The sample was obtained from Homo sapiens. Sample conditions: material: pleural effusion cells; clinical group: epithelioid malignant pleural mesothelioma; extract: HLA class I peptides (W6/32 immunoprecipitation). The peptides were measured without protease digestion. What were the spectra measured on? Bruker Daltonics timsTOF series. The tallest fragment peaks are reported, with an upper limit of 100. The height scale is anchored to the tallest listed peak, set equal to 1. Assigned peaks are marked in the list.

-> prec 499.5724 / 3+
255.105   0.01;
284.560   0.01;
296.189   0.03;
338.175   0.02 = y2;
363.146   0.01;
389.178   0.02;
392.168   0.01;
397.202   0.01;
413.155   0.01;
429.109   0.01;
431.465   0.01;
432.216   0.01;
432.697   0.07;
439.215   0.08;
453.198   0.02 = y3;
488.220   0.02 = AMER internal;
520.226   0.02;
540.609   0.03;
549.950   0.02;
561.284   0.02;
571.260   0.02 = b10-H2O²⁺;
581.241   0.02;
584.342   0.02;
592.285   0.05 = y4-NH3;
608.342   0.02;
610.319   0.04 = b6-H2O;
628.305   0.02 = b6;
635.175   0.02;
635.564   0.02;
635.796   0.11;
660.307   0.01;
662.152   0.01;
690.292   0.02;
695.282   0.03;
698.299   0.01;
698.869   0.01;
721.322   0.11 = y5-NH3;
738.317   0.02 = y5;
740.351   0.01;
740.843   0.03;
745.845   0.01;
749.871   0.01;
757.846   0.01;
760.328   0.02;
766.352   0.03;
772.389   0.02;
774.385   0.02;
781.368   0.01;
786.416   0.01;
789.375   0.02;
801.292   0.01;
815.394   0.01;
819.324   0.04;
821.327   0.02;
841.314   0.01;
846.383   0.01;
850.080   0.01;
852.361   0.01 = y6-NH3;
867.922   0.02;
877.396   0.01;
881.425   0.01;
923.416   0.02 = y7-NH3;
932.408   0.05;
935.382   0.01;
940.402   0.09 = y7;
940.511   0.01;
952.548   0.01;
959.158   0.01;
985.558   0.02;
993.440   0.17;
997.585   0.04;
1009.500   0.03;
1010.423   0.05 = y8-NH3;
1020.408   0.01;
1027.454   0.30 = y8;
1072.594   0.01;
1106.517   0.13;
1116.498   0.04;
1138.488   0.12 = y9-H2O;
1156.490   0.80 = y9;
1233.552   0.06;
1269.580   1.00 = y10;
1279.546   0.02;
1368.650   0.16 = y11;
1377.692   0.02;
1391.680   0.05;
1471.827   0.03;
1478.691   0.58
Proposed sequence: QVIESAMERDRY (99%)
Modifications: none
Elemental formula: C62H101N19O22S
Calculated monoisotopic mass: 1495.7089 Da
Intensity explained: 55%
Cleavages seen: 9 of 11
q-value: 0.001
Protein match: ATP-dependent Clp protease proteolytic subunit, mitochondrial (CLPP, Q16740)
Protein positions: 218-229
Species: Homo sapiens
Order not fixed by the main ion series: E8-R9, R11-Y12